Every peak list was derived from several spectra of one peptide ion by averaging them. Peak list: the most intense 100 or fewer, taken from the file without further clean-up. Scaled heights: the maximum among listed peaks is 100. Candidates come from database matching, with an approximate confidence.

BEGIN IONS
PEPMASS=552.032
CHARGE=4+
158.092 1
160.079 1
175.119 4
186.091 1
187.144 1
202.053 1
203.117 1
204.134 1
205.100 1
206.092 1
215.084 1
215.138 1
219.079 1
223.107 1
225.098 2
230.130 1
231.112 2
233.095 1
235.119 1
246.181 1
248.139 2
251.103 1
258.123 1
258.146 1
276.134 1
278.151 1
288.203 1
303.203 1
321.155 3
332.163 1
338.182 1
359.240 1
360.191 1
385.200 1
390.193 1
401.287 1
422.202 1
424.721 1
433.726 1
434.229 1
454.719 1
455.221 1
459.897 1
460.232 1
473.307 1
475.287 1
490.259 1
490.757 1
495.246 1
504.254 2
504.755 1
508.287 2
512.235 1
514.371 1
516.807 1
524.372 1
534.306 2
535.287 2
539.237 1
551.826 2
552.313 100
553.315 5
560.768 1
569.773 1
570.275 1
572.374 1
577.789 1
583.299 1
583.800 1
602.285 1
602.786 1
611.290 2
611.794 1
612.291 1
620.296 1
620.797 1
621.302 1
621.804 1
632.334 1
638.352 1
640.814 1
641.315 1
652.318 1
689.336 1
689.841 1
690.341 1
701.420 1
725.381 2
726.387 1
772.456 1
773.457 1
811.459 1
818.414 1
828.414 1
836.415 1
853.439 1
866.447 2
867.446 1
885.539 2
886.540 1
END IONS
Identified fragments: b2 = 225.10, y2 = 246.18, internal SGI = 258.15, internal VMT = 332.16, b9++ = 454.72, b9++ 13C = 455.22, y4 = 475.29, b10-H2O++ = 495.25, b10++ = 504.25, b10++ 13C = 504.76, b11-H2O++ = 560.77, b11++ = 569.77, b11++ 13C = 570.28, b17+++ = 611.29, b12++ = 620.30, b12++ 13C = 620.80, b12++ 13C2 = 621.30, b12++ 13C3 = 621.80, y5 = 638.35, y6 = 725.38, y6 13C = 726.39, y7-NH3 = 836.42, y7 = 853.44
Best candidate: HSGIGRENGVMTLQSYTQVK - secure, 99%
Mods: none; Calculated monoisotopic mass: 2204.1008 Da; Matched intensity: 10%; Bonds covered: 11 of 19; Protein match: Betaine aldehyde dehydrogenase (betB, P17445); Order not fixed by the main ion series: H1-S2, G3-G9, V19-K20

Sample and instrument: The sample originates from Escherichia coli. Tandem mass spectra were obtained by HCD.